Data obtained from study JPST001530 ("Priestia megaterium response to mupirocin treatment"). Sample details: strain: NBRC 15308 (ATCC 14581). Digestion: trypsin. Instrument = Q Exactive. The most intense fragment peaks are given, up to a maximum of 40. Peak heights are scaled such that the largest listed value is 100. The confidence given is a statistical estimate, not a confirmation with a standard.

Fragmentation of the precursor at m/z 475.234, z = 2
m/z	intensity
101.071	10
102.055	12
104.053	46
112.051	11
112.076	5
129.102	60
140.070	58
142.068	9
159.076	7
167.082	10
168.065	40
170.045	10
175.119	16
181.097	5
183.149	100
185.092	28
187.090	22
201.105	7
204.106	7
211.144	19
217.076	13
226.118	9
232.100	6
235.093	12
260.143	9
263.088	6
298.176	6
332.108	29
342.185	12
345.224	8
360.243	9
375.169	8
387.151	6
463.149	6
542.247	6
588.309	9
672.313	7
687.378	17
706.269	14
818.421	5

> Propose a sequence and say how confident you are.
MMVNEGIR (prob. 99%)

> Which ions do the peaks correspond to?
104.053: M immonium; 687.378: y6; 175.119: y1; 102.055: E immonium; 235.093: a2; 588.309: y5; 345.224: y3; 263.088: b2; 818.421: y7

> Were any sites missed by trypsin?
No.

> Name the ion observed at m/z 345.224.
Ion: y3. m/z: 345.224. Corresponds to the last 3 residues (GIR), charge 1+.

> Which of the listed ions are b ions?
b2.